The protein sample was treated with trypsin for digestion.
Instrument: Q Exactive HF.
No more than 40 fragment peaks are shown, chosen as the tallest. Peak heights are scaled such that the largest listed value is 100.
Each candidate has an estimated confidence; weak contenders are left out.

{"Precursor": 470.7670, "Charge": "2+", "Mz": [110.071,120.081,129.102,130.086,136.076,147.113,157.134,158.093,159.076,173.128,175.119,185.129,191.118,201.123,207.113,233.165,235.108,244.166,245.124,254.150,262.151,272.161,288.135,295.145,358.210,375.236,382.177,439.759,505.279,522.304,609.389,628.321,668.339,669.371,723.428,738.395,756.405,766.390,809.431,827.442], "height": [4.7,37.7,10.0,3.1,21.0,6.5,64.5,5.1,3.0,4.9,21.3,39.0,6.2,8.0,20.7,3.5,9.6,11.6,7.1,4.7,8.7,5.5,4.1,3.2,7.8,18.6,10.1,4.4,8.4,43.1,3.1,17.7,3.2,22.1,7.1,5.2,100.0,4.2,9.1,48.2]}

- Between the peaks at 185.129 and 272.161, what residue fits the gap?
  Delta = 87.032; match: serine (S) (residue mass 87.032).

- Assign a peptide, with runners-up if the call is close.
  LASFFLSR
Confidence: 99%

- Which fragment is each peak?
  y6 (756.405) | a2 (157.134) | y7 (827.442) | y4 (522.304) | b2 (185.129) | imm(F) (120.081) | y5 (669.371) | y1 (175.119) | internal SF-CO (207.113) | y3 (375.236) | a3 (244.166) | internal SFF (382.177) | internal SF (235.108) | y7-H2O (809.431) | y2 (262.151) | y4-NH3 (505.279) | internal LS (201.123) | y3-NH3 (358.210) | y2-NH3 (245.124) | b3 (272.161) | y6-H2O (738.395) | y1-NH3 (158.093) | internal LS-CO (173.128) | b3-H2O (254.150) | internal FF (295.145) | internal AS (159.076)

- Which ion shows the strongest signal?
  m/z 756.405 corresponds to y6, i.e. the last 6 residues (SFFLSR), charge 1+.

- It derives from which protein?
  Proline-, glutamic acid- and leucine-rich protein 1 (PELP1, Q8IZL8), residues 217 to 224.

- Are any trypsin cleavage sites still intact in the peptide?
  Count: 0.

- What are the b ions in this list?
  b2 and b3.